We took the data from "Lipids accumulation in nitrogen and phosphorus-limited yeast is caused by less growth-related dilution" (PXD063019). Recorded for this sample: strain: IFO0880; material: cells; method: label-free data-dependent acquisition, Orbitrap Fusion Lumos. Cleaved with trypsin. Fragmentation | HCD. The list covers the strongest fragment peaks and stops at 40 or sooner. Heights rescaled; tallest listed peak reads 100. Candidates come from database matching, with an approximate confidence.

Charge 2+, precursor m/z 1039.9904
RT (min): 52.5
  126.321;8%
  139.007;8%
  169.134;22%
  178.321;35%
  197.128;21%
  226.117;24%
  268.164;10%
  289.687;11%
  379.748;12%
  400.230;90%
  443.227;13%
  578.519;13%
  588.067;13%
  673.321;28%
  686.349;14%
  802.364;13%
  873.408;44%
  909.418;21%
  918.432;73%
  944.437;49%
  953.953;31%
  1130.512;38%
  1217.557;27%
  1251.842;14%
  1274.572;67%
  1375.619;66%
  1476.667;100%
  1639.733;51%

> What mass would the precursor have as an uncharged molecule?
Evaluating 2 × (m/z − 1.00728) gives 2077.966 Da.

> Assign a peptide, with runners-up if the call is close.
ATAPVYTTGSWAAESADPQR [0.99]

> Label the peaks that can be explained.
| m/z | ion |
|---|---|
| 169.134 | internal PV-CO |
| 197.128 | internal PV |
| 226.117 | b3-H2O+ |
| 268.164 | internal APV |
| 400.230 | y3+ |
| 673.321 | y6+ |
| 686.349 | b7-H2O+ |
| 802.364 | y7+ |
| 873.408 | y8+ |
| 909.418 | y17-H2O++ |
| 918.432 | y17++ |
| 944.437 | y9+ |
| 953.953 | y18++ |
| 1130.512 | y10+ |
| 1217.557 | y11+ |
| 1274.572 | y12+ |
| 1375.619 | y13+ |
| 1476.667 | y14+ |
| 1639.733 | y15+ |

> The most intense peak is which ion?
Assignment for m/z 1476.667: y14+, i.e. the last 14 residues (TTGSWAAESADPQR), charge 1+.

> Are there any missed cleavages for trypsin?
No site was missed.